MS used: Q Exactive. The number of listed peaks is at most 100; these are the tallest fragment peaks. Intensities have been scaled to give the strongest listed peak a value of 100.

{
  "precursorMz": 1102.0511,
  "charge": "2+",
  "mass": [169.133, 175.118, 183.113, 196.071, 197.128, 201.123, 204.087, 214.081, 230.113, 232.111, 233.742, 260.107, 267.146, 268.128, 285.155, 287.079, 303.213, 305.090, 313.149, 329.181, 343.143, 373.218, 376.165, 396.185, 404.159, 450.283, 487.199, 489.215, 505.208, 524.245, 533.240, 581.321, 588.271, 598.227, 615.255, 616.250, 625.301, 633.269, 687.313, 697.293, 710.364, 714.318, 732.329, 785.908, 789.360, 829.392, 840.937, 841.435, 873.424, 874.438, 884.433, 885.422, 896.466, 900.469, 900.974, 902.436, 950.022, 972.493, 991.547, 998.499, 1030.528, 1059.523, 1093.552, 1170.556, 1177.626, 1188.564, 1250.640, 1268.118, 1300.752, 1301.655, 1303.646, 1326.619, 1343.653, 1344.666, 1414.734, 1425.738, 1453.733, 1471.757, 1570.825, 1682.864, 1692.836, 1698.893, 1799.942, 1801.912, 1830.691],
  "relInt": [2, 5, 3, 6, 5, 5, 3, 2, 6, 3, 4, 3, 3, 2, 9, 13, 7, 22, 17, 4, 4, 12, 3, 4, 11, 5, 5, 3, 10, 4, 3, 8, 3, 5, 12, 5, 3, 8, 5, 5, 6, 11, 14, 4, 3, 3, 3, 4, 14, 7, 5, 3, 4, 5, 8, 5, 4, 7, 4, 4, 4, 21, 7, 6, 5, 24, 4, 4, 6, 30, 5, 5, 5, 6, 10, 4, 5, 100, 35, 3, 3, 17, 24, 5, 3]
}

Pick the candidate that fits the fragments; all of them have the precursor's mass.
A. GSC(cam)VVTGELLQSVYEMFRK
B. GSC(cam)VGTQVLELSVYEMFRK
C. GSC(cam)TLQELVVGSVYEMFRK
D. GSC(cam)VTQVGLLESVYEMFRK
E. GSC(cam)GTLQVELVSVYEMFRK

The answer is D. Matched ions (b and y): 12 for A, 16 for B, 9 for C, 23 for D and 9 for E.

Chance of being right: 99%
Identified fragments:
m/z 183.113: internal VT-H2O
m/z 201.123: internal VT
m/z 230.113: internal TQ
m/z 232.111: internal C(cam)V-CO
m/z 260.107: internal C(cam)V
m/z 285.155: internal QVG
m/z 287.079: b3-H2O
m/z 303.213: y2
m/z 305.090: b3
m/z 329.181: internal VTQ
m/z 376.165: a4
m/z 404.159: b4
m/z 450.283: y3
m/z 487.199: b5-H2O
m/z 489.215: internal C(cam)VTQ
m/z 505.208: b5
m/z 581.321: y4
m/z 615.255: b6-H2O
m/z 616.250: b6-H2O 13C
m/z 633.269: b6
m/z 710.364: y5
m/z 714.318: b7-H2O
m/z 732.329: b7
m/z 785.908: y13 2+
m/z 789.360: b8
m/z 840.937: y14-H2O 2+
m/z 841.435: y14-NH3 2+
m/z 873.424: y6
m/z 874.438: a9
m/z 884.433: b9-H2O
m/z 885.422: b9-NH3
m/z 900.469: y15 2+
m/z 900.974: y15 2+ 13C
m/z 902.436: b9
m/z 972.493: y7
m/z 998.499: b10-NH3
m/z 1059.523: y8
m/z 1170.556: y9-H2O
m/z 1188.564: y9
m/z 1301.655: y10
m/z 1414.734: y11
m/z 1453.733: y12-H2O
m/z 1471.757: y12
m/z 1570.825: y13
m/z 1698.893: y14
m/z 1799.942: y15